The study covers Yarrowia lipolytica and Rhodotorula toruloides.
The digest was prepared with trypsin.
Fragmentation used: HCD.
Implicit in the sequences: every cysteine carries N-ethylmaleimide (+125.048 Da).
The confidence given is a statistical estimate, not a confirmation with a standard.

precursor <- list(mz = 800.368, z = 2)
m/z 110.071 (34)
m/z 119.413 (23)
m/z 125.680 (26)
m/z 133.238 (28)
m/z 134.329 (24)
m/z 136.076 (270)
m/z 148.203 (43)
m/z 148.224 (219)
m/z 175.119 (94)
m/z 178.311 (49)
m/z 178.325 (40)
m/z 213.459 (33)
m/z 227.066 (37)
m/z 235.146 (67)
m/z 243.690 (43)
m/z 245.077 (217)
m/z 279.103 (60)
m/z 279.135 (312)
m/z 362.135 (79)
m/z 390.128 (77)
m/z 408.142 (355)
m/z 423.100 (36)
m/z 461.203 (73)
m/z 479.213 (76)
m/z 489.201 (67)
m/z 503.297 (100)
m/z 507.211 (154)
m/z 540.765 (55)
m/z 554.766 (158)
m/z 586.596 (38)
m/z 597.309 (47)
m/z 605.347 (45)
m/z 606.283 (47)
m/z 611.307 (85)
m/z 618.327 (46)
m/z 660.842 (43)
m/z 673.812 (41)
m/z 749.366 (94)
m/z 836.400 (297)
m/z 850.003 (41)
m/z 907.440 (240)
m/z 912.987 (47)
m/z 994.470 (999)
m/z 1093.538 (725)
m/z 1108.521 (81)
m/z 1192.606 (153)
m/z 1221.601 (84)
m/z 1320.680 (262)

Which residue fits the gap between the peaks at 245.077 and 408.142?
Gap of 163.065 observed, consistent with residue mass 163.063 for tyrosine (Y).

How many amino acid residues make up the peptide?
It has 14 residues.

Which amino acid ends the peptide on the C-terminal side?
Arginine, i.e. R.

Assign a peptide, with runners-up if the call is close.
EDYVVSASMDQTVR [0.99]

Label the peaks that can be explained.
994.470: y9; 1093.538: y10; 408.142: b3; 836.400: y7; 136.076: imm(Y); 907.440: y8; 245.077: b2; 507.211: b4; 1192.606: y11; 503.297: y4; 749.366: y6; 175.119: y1; 390.128: b3-H2O; 489.201: b4-H2O; 606.283: b5; 618.327: y5; 227.066: b2-H2O

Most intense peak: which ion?
The ion at m/z 994.470 is y9, corresponding to the last 9 residues (SASMDQTVR), charge 1+.